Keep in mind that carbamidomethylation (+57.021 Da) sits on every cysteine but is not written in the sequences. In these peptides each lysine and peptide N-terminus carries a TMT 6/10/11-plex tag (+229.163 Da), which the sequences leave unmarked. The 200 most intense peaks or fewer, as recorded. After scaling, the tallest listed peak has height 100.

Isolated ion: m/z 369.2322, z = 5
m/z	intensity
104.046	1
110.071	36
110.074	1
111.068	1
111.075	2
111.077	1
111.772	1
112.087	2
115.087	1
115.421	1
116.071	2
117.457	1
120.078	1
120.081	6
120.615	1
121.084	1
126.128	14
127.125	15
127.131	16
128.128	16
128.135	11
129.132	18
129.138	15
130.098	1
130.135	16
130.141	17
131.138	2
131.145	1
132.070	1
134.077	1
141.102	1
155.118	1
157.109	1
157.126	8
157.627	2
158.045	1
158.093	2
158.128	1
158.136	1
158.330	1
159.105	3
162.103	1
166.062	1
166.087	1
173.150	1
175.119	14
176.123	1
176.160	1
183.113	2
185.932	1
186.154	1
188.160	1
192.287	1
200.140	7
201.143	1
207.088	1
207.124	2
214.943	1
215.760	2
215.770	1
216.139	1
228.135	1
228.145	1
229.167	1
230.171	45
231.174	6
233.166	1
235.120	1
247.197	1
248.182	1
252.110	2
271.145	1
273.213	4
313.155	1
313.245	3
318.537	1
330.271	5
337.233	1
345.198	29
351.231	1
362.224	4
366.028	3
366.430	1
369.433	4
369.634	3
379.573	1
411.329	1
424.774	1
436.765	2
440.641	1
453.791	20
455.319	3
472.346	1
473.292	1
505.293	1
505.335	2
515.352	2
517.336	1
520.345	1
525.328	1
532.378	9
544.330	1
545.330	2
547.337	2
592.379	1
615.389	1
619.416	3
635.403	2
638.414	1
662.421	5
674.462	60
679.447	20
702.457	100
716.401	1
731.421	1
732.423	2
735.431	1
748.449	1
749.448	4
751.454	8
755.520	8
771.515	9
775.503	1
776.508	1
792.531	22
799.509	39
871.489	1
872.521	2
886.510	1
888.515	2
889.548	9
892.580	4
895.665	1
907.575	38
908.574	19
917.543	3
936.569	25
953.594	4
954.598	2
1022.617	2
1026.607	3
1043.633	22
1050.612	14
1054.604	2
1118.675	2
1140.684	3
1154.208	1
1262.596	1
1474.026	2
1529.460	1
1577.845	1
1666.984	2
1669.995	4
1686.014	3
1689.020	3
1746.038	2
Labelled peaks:
m/z 175.12: y_1+
m/z 532.38: y_2+
m/z 679.45: y_3+
m/z 792.53: y_4+
m/z 453.79: y_5++
m/z 1043.63: y_6+
m/z 1140.68: y_7+
m/z 345.20: b_1+
m/z 702.46: b_2+
m/z 799.51: b_3+
m/z 936.57: b_4+
m/z 1050.61: b_5+
m/z 157.11: y_1-H2O+
m/z 158.09: y_1-NH3+
m/z 515.35: y_2-NH3+
m/z 662.42: y_3-NH3+
m/z 775.50: y_4-NH3+
m/z 889.55: y_5-NH3+
m/z 1026.61: y_6-NH3+
m/z 674.46: a_2+
m/z 771.52: a_3+
m/z 908.57: a_4+
m/z 1022.62: a_5+
m/z 200.14: int(NI-CO)
m/z 207.12: int(PH-CO)
m/z 228.14: int(NI)
m/z 235.12: int(PH)
m/z 252.11: int(HN)
m/z 455.32: int(KP)
m/z 505.34: int(FK)
m/z 592.38: int(KPH)
m/z 110.07: immonium H
m/z 112.09: immonium R-NH3
m/z 120.08: immonium F
m/z 230.17: cleaved tag
m/z 126.13: reporter ion
m/z 127.13: reporter ion
m/z 127.13: reporter ion
m/z 128.13: reporter ion
m/z 128.14: reporter ion
m/z 129.13: reporter ion
m/z 129.14: reporter ion
m/z 130.14: reporter ion
m/z 130.14: reporter ion
m/z 131.14: reporter ion
m/z 131.15: reporter ion
m/z 111.08: immonium H iso1
m/z 121.08: immonium F iso1
m/z 176.12: y_1+ iso1
m/z 201.14: int(NI-CO) iso1
m/z 231.17: cleaved tag iso1
Assignment: DKPHNIFKR
Match confidence: almost certain, 99%
PTMs: only the fixed ones
Chemical formula: C76[13C]12H143N20[15N]3O19
Precursor error: +0.1 ppm
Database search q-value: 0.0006
Residues whose order the peaks leave open: none

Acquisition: Taxon: Homo sapiens. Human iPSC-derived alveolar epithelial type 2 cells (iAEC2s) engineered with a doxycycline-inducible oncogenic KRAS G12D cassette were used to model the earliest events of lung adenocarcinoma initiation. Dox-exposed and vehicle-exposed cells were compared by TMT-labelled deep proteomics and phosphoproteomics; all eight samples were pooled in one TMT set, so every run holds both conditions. Sample conditions: strain: iPSC line with NKX2-1 GFP and SFTPC tdTomato reporters; material: iPSC-derived alveolar epithelial type 2 cells; genotype: doxycycline-inducible KRAS G12D in AAVS1; extract: whole proteome; tmt mix: doxycycline vs vehicle. The digestion used trypsin. The mass spectrometer was Q Exactive HF-X. Fragments with a clear isotope pattern were recalculated as singly charged ions.